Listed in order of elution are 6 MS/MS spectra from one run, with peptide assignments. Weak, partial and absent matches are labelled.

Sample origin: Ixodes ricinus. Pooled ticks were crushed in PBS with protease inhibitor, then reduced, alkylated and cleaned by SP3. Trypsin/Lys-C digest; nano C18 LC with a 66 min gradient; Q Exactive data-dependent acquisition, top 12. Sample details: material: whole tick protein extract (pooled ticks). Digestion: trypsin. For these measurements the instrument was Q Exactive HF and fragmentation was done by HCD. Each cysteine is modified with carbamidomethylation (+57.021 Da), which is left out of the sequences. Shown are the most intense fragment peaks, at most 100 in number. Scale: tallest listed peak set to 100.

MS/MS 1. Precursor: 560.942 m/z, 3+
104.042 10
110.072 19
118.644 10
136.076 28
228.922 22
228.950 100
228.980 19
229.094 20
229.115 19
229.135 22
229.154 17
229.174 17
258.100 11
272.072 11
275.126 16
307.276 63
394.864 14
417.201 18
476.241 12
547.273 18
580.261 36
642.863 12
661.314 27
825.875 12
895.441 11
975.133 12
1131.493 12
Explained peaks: y4 (476.241), y5 (547.273), y6 (661.314), b2 (275.126), b4 (417.201), b5 (580.261), Imm-H (110.072), Imm-Y (136.076)
Shortlist:
  HHAAYVNNLNAAEEK	0.90
Intensity explained: 30%
Bonds covered: 6 of 14

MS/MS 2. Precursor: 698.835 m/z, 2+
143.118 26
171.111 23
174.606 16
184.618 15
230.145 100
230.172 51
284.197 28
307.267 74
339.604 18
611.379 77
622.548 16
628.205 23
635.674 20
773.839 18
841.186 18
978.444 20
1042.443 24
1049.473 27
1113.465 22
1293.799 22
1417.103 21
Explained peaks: y10 (1042.443), y11 (1113.465), b2 (171.111), b3 (284.197), y10-CH4SO (978.444), y11-CH4SO (1049.473), a2 (143.118)
Shortlist:
  GILAADESTSTM(ox)GK	0.60

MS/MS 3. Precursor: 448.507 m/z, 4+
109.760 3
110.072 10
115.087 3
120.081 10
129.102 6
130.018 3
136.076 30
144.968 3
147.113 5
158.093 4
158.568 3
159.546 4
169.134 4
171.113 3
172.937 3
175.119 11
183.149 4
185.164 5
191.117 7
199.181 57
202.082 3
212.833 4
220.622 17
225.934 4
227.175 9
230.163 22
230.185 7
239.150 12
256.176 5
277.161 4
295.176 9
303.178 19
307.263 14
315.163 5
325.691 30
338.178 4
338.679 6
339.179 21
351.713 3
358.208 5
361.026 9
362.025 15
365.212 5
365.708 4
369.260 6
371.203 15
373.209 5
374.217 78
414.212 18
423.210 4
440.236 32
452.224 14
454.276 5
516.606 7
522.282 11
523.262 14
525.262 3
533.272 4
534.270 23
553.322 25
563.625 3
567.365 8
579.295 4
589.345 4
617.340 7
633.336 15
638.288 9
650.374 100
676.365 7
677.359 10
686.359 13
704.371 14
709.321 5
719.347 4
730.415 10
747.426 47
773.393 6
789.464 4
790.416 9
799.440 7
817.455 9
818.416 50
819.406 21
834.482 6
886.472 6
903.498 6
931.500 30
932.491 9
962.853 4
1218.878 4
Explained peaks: y1 (175.119), y3 (303.178), y4 (440.236), y4++ (220.622), y5 (553.322), y5++ (277.161), y6 (650.374), y6++ (325.691), y7 (747.426), y7++ (374.217), y14+++ (522.282), b2 (227.175), y1-NH3 (158.093), y4-NH3 (423.210), a2 (199.181), int SN (202.082), int VR (256.176), int IVR (369.260), int VRPT (454.276), Imm-H (110.072), Imm-Y (136.076)
Shortlist:
  IIVRPTYSNPPLHGAR	0.90
Intensity explained: 45%
Bonds covered: 7 of 15

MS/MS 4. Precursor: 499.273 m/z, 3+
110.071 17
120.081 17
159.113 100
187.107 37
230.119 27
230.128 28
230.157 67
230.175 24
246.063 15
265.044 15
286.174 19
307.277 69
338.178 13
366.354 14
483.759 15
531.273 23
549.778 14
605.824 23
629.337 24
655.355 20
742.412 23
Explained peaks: y6 (629.337), y7 (742.412), y9++ (483.759), y11++ (605.824), y12++ (655.355), b2 (187.107), b3 (286.174), a2 (159.113), Imm-H (110.071)
Shortlist:
  SVVLMSHLGRPDGK	0.90
Intensity explained: 46%
Bonds covered: 5 of 13

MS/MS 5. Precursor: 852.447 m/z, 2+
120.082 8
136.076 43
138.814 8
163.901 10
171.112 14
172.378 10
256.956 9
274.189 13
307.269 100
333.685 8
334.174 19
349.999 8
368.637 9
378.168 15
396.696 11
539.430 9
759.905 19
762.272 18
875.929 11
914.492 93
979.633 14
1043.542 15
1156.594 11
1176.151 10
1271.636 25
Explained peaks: y2 (274.189), y8 (914.492), y9 (1043.542), y11 (1271.636), b2 (171.112), b3 (334.174), int YVD (378.168), Imm-Y (136.076)
Shortlist:
  AVYVDLEPTVVDEVR	0.90
Intensity explained: 47%
Bonds covered: 6 of 14

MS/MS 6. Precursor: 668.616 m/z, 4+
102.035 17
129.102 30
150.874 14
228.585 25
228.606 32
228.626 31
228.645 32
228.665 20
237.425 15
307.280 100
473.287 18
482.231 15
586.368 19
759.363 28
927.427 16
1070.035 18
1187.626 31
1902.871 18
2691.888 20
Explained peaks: y4 (473.287), y5 (586.368), y10 (1187.626), b7 (759.363)
Shortlist:
  KPDVDGFLVGGASLKPEFVEIINAR	0.60